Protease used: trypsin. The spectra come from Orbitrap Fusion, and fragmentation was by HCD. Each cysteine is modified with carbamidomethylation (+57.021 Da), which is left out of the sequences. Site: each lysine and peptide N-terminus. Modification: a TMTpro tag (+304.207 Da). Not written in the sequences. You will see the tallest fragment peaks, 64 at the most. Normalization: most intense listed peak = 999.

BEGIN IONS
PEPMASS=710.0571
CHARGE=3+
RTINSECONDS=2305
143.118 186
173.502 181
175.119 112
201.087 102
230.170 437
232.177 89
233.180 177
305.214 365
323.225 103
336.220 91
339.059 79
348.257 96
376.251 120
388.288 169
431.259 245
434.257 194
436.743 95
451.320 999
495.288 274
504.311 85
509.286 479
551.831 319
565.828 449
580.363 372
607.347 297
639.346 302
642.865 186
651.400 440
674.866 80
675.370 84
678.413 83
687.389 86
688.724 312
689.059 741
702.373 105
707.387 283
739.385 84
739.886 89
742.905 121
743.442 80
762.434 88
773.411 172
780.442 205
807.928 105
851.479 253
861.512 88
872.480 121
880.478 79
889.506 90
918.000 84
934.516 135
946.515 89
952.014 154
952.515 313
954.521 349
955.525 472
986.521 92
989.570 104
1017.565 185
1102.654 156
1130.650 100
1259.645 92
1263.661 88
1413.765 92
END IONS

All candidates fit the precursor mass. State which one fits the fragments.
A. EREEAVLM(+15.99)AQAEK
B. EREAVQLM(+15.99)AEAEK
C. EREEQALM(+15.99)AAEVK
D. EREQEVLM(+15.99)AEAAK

Answer: B, EREAVQLM(+15.99)AEAEK.

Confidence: 0.99
Ion assignments:
intact tag: 305.214
b1: 434.257
b5-NH3++: 436.743
y1: 451.320
b6++: 509.286
b7++: 565.828
y2: 580.363
b8++: 639.346
y3: 651.400
b9++: 674.866
b9++ isotope: 675.370
parent-CH4SO+++: 688.724
parent-CH4SO+++ isotope: 689.059
b3-NH3: 702.373
b10++: 739.385
b10++ isotope: 739.886
y4-H2O: 762.434
b4-NH3: 773.411
y4: 780.442
y5: 851.479
a5: 861.512
b5-NH3: 872.480
b5: 889.506
y6-CH4SO: 934.516
a6: 989.570
b6: 1017.565
a7: 1102.654
b7: 1130.650
b10-CH4SO: 1413.765